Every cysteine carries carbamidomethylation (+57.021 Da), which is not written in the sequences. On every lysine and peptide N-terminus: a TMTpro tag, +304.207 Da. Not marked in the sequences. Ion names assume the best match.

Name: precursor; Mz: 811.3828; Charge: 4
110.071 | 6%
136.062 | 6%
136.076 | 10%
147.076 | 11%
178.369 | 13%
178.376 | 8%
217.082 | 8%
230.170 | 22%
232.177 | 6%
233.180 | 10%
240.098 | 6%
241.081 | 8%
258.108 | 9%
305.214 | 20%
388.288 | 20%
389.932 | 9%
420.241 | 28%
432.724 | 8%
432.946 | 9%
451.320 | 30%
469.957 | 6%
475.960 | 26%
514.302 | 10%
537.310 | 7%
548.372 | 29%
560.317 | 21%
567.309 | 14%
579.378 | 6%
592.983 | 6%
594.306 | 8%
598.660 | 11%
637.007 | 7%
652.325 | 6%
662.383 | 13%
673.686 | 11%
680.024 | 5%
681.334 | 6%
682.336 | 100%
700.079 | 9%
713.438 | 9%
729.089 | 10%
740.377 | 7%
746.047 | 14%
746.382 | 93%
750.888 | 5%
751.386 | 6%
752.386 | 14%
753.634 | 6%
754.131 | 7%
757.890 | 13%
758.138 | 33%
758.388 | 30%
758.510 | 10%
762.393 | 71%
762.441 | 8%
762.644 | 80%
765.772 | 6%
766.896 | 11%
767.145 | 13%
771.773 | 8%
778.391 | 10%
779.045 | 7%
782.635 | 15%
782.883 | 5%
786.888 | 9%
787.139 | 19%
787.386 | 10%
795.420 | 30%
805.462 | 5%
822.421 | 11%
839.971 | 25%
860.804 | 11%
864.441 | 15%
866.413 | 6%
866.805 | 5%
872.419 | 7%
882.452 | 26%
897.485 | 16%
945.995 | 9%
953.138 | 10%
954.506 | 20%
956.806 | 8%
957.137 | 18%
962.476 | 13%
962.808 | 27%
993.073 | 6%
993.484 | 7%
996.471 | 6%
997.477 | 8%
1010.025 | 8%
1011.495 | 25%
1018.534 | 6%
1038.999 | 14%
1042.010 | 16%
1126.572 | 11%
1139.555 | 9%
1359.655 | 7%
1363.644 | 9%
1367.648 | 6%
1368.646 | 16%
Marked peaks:
  451.320 y1 +K
  389.932 y4+++ +KQR
  432.946 y5+++ +E
  713.438 y6++ +E
  475.960 y6+++
  514.302 y7+++ +D
  420.241 b1 +D
  567.309 b2 +F
  682.336 b3 +D
  795.420 b4 +I
  882.452 b5 +S
  1011.495 b6 +E
  1139.555 b7 +Q
  762.441 y7-NH3++
  805.462 y8-H3PO4++
  864.441 b5-H2O
  993.484 b6-H2O
  786.888 parent-H3PO4++++
  305.214 tag ion
  787.139 parent-H3PO4++++ isotope
  787.386 parent-H3PO4++++ 2nd isotope
Peptide candidates:
#1 DFDISEQNDS[Phospho]S[Phospho]DEEKQRK: near certain, 98%
Chemical formula: C111[13C]21H213N29[15N]6O54P2
Monoisotopic mass: 3241.4999 Da
Precursor error: +0.7 ppm
Matched intensity: 28%
Backbone bonds with an ion: 12 of 17
From protein: DnaJ homolog subfamily C member 1 (Dnajc1, Q61712)
Location: 468-485
Precursor neutral mass: 3241.502 Da
Order taken from the database: N8-S11, K15-R17

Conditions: Species of origin: Mus musculus. Experimental condition: material: pancreas tissue; extract: phosphopeptide enrichment (Fe-NTA). Enzyme: trypsin. MS instrument: Orbitrap Fusion Lumos | fragmentation: HCD.